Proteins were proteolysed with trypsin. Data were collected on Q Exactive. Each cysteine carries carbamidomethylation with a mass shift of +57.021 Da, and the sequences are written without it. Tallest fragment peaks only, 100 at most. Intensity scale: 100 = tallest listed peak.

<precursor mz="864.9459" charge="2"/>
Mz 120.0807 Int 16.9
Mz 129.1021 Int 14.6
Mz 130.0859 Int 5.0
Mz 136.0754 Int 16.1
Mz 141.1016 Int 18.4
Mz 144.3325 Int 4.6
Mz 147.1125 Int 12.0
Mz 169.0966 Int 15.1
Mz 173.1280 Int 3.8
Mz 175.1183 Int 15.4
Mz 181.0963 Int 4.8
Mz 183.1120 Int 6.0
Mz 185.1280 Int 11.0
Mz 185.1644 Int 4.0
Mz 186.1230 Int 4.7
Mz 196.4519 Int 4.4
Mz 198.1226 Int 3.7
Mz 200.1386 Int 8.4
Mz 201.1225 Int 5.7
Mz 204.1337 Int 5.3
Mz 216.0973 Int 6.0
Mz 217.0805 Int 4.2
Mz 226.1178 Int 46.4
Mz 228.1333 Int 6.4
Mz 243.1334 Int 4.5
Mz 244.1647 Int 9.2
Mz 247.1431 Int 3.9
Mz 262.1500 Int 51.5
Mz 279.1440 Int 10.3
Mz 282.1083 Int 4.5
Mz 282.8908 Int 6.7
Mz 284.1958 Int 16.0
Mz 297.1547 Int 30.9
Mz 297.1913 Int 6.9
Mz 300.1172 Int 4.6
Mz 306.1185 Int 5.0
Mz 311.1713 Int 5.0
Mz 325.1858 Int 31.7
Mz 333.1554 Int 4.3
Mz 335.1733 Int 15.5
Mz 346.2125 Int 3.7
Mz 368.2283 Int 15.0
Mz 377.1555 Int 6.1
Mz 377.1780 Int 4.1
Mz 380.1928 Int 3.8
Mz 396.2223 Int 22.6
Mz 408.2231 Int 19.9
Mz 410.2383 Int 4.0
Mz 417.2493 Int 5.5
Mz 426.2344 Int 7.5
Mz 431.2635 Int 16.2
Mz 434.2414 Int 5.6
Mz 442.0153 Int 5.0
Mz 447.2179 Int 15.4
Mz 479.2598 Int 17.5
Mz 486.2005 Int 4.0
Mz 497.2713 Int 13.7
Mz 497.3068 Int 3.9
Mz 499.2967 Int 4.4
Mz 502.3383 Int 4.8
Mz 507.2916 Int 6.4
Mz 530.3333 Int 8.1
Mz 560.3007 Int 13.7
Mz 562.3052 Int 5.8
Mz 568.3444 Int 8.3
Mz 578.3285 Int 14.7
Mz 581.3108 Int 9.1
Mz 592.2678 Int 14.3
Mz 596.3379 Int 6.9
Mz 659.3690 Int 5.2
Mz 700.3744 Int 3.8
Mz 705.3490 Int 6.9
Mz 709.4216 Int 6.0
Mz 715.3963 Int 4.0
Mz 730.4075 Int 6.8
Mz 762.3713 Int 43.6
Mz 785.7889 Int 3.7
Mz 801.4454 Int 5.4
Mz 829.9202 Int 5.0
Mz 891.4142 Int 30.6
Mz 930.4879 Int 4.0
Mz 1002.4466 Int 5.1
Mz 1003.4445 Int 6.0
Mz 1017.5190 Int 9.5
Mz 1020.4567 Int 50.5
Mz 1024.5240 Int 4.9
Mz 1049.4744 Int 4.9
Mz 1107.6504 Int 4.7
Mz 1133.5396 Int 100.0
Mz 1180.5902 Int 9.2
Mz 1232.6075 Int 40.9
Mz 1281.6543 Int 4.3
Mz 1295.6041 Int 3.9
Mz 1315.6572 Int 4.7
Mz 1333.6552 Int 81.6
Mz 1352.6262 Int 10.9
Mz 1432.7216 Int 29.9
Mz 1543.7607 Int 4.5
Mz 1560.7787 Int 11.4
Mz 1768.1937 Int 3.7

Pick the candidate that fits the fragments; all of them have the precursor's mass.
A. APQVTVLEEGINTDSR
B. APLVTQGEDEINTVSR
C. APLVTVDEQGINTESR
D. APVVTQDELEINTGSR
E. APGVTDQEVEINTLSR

A
Matched b and y ions: 20 for A, 4 for B, 4 for C, 6 for D and 7 for E.

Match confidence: 99%
Ions assigned: 141.1016 = a2, 169.0966 = b2, 173.1280 = int VT-CO, 175.1183 = y1, 183.1120 = int VT-H2O, 198.1226 = int PQ-CO, 200.1386 = int QV-CO, 201.1225 = int VT, 216.0973 = int NT, 217.0805 = int TD, 226.1178 = int PQ, 228.1333 = int QV, 243.1334 = int LE, 262.1500 = y2, 279.1440 = b3-H2O, 297.1547 = b3, 325.1858 = int PQV, 368.2283 = a4, 377.1780 = y3, 396.2223 = b4, 426.2344 = int PQVT, 479.2598 = b5-H2O, 497.2713 = b5, 568.3444 = a6, 578.3285 = b6-H2O, 592.2678 = y5, 596.3379 = b6, 705.3490 = y6, 709.4216 = b7, 762.3713 = y7, 891.4142 = y8, 1002.4466 = y9-H2O, 1003.4445 = y9-H2O iso1, 1020.4567 = y9, 1024.5240 = b10, 1133.5396 = y10, 1232.6075 = y11, 1333.6552 = y12, 1432.7216 = y13, 1543.7607 = y14-NH3, 1560.7787 = y14